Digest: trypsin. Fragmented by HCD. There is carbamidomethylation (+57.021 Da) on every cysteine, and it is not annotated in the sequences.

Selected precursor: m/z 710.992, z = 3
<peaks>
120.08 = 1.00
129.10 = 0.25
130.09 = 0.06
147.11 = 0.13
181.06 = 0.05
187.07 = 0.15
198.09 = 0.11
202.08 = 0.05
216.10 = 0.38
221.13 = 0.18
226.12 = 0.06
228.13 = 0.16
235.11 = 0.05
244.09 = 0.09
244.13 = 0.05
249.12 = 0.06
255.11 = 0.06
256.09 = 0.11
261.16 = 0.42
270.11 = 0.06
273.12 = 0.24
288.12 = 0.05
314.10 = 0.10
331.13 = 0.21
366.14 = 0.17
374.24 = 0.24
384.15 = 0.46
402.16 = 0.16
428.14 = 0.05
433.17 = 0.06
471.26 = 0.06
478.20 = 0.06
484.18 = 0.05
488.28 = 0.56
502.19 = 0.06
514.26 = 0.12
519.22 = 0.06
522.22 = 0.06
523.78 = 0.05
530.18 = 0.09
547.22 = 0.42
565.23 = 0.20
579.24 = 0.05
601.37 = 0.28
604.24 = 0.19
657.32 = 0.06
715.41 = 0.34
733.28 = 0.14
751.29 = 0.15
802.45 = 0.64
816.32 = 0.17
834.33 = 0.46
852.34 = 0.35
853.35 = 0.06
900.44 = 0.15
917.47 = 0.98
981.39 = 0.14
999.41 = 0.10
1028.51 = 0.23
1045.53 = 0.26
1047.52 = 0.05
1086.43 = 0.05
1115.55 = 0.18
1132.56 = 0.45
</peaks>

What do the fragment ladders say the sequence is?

The precursor at m/z 710.992, charge 3+, has a neutral mass of 2129.954 Da.

Here is the y series, read from the C-terminus and starting from water plus a proton (19.018):
y1 147.11: +128.09 = K
y2 261.16: +114.05 = N
y3 374.24: +113.08 = L/I
y4 488.28: +114.04 = N
y5 601.37: +113.09 = L/I
y6 715.41: +114.04 = N
y7 802.45: +87.04 = S
y8 917.47: +115.02 = D
y9 1045.53: +128.06 = Q
y10 1132.56: +87.03 = S
From the last y ion up to MH+: 998.40 = an unresolved gap

b ions: N-terminus first, starting mass one proton (1.007):
b(n) 187.07: +186.06 = perhaps W, or A + D, or E + G (order unknown)
b(n) 402.16: +215.09 = perhaps N + T, or Q + S (order unknown)
b(n) 565.23: +163.07 = Y
b(n) 751.29: +186.06 = perhaps W, or A + D, or E + G (order unknown)
b(n) 852.34: +101.05 = T
b(n) 999.41: +147.07 = F

Combined: <186.06><215.09>Y<186.06>TFSQDSNLNLNK. These steps give only the mass of each gap. L is written for L/I.

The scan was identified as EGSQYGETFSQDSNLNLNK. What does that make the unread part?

EG weighs 186.064, for the gap of 186.06.
SQ weighs 215.091, for the gap of 215.09.
GE weighs 186.064, for the gap of 186.06.
Peptide mass: 2129.950 Da (calculated).

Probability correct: 99%
Fragment ions: 147.11: y1+, 261.16: y2+, 374.24: y3+, 488.28: y4+, 601.37: y5+, 715.41: y6+, 802.45: y7+, 917.47: y8+, 1045.53: y9+, 1132.56: y10+, 187.07: b2+, 402.16: b4+, 565.23: b5+, 751.29: b7+, 852.34: b8+, 999.41: b9+, 129.10: y1-H2O+, 130.09: y1-NH3+, 244.13: y2-NH3+, 471.26: y4-NH3+, 900.44: y8-NH3+, 1028.51: y9-NH3+, 514.26: y9-H2O++, 1115.55: y10-NH3+, 256.09: b3-H2O+, 384.15: b4-H2O+, 547.22: b5-H2O+, 604.24: b6-H2O+, 733.28: b7-H2O+, 834.33: b8-H2O+, 981.39: b9-H2O+, 198.09: int. SQ-H2O, 202.08: int. SN, 216.10: int. SQ, 221.13: int. TF-CO, 228.13: int. NL, 235.11: int. FS, 244.09: int. QD, 249.12: int. TF, 255.11: int. GSQ-H2O, 270.11: int. GET-H2O, 273.12: int. GSQ, 288.12: int. GET, 331.13: int. SQD, 478.20: int. QYGE, 120.08: imm. F